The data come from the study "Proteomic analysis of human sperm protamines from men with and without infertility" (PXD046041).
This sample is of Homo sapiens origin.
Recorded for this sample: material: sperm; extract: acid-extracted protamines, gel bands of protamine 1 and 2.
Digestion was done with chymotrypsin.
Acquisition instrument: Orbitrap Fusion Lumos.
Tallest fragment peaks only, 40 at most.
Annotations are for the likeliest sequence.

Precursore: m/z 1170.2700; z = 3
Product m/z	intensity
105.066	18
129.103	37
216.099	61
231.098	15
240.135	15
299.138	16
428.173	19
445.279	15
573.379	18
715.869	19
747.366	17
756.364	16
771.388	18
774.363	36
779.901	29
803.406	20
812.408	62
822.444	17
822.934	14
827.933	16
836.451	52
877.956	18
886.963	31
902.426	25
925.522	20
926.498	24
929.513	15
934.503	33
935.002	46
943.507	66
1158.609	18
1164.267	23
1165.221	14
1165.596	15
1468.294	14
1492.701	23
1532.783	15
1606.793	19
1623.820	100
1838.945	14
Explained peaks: 216.099 is b2; 231.098 is internal TE; 299.138 is b3-H2O; 428.173 is b4-H2O; 445.279 is y4; 573.379 is y5; 715.869 is b13²⁺; 756.364 is b7-H2O; 771.388 is b14-NH3²⁺; 774.363 is b7; 779.901 is b14²⁺; 803.406 is y14-H2O²⁺; 812.408 is y14²⁺; 827.933 is b15-NH3²⁺; 836.451 is b15²⁺; 877.956 is b16-H2O²⁺; 886.963 is b16²⁺; 902.426 is b8; 925.522 is y8; 934.503 is b17-H2O²⁺; 935.002 is b17-NH3²⁺; 943.507 is b17²⁺; 1164.267 is precursor-H2O³⁺; 1165.596 is y10-NH3; 1532.783 is b27²⁺; 1606.793 is y14-NH3; 1623.820 is y14
Rank 1: SQTEEKAQGKSQKQITIPSQEQEHSQKANKI
Conf.: highly likely, 90%
Modified residues: none; Calculated monoisotopic mass: 3507.7918 Da; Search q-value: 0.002; Species: Homo sapiens; Measured neutral mass: 3507.788 Da; Residues the ladder does not order: S1-Q2, T3-A7, G9-K13, P18-E23, H24-Q26, A28-I31